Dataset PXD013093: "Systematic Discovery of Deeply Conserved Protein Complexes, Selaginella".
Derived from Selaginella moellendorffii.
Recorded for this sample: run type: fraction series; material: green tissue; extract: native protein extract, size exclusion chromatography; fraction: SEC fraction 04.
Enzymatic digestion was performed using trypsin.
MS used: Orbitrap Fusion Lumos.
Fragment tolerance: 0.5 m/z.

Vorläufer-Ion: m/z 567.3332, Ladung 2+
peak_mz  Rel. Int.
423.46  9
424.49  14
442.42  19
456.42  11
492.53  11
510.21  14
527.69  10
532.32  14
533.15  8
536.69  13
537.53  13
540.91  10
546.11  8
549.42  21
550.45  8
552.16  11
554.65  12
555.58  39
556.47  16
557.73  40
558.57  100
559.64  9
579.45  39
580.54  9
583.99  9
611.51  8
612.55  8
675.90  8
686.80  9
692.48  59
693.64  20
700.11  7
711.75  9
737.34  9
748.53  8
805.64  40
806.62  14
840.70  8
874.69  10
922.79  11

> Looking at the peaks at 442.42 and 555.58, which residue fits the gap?
The interval measures 113.16 and matches leucine or isoleucine (L/I), residue mass 113.08.

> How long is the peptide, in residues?
A total of 11 residues.

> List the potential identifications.
GTGLIIGVEFK
Reliability: secure

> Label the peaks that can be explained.
y3 423.46 | b5-18 424.49 | b5 442.42 | b6 555.58 | b6 13C 556.47 | prec-18^2+ 558.57 | y5 579.45 | y5 13C 580.54 | b7 612.55 | y6 692.48 | y6 13C 693.64 | y7 805.64 | y7 13C 806.62 | b9 840.70

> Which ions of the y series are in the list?
y3, y5, y6 and y7.

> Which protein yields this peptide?
Aminotransferase (SELMODRAFT_270846, D8RGS2), residues 378 to 388 (shared; other genes: 1).

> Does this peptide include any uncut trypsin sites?
None were missed.

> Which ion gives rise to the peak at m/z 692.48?
At m/z 692.48: y6, corresponding to the last 6 residues (IGVEFK), charge 1+.